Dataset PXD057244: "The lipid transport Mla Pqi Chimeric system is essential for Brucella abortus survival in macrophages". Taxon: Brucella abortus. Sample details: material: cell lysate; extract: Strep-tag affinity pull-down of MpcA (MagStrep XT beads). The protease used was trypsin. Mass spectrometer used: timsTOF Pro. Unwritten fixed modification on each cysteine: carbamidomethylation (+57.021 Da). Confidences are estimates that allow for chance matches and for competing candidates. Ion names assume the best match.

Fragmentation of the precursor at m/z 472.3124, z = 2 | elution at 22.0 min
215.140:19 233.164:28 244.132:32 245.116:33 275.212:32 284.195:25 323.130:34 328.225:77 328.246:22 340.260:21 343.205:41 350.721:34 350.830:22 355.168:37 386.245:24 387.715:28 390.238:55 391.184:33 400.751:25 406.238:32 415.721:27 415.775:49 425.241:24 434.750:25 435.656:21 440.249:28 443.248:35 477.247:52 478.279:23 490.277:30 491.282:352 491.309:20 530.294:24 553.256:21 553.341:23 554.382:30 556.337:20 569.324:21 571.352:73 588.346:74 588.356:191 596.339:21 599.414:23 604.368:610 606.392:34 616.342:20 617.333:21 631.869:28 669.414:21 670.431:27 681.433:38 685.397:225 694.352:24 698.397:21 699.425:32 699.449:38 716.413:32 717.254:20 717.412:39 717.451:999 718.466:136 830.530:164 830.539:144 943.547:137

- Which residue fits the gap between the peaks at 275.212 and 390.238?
  A gap of 115.026 fits aspartate (D), residue mass 115.027.

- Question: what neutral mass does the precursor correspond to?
  Computed: 942.610 Da. Method: (m/z − 1.00728) × 2.

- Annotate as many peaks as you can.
  275.212 y2 +KK
390.238 y3 +D
491.282 y4 +T
604.368 y5 +I
717.451 y6 +L
830.530 y7 +I
415.775 y7^2
340.260 b3 +IIL
554.382 b5 +IT
669.414 b6 +D
699.449 y6-H2O
350.721 y6-NH3^2
215.140 internal IT
328.225 internal LIT
443.248 internal LITD

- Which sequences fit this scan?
  IILITDKK (firm)

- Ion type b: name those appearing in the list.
  b3, b5 and b6.